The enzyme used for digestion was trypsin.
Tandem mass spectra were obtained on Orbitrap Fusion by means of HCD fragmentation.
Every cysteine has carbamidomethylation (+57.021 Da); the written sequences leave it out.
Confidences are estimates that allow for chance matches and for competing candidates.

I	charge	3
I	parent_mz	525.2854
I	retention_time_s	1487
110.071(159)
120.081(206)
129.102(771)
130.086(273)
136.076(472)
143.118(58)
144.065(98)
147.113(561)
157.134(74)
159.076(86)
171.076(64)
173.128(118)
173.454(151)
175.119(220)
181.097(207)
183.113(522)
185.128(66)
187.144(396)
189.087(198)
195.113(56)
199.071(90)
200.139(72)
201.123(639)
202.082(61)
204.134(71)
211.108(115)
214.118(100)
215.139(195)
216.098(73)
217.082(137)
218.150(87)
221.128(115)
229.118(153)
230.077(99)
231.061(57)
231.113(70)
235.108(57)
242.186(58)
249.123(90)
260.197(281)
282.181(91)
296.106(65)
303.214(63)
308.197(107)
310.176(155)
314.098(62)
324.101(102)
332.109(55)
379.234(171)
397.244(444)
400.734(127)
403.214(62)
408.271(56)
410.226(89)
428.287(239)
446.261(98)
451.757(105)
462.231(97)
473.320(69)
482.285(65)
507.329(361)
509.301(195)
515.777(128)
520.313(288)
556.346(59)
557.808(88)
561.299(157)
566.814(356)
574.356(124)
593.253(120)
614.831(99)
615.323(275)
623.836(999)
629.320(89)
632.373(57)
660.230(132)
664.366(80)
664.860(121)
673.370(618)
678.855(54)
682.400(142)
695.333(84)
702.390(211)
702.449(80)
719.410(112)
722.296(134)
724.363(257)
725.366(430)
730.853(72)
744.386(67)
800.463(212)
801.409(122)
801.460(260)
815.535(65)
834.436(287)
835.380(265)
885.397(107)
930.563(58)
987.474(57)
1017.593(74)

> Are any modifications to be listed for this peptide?
No, there is none to report.

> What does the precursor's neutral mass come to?
Computed: 1572.834 Da. Method: (m/z − 1.00728) × 3.

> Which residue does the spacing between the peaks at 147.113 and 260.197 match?
The peaks are 113.084 apart, matching leucine or isoleucine (L/I) with residue mass 113.084.

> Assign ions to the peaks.
147.113 is y1 +K, 260.197 is y2 +I, 446.261 is y4 +GE, 574.356 is y5 +K, 702.449 is y6 +K, 815.535 is y7 +L, 408.271 is y7++, 930.563 is y8 +D, 1017.593 is y9 +S, 509.301 is y9++, 566.814 is y10++ +D, 623.836 is y11++ +N, 673.370 is y12++ +V, 229.118 is b2 +EV, 129.102 is y1-H2O, 130.086 is y1-NH3, 242.186 is y2-H2O, 556.346 is y5-H2O, 557.808 is y10-H2O++, 614.831 is y11-H2O++, 615.323 is y11-NH3++, 664.366 is y12-H2O++, 664.860 is y12-NH3++, 211.108 is b2-H2O, 310.176 is b3-H2O, 201.123 is a2

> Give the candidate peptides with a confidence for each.
EVVNDSDLKKGEIK, probability 99%

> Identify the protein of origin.
Chaperone protein DnaK (dnaK, A0AA86AMD5, Sulfurospirillum multivorans), residues 316 to 329.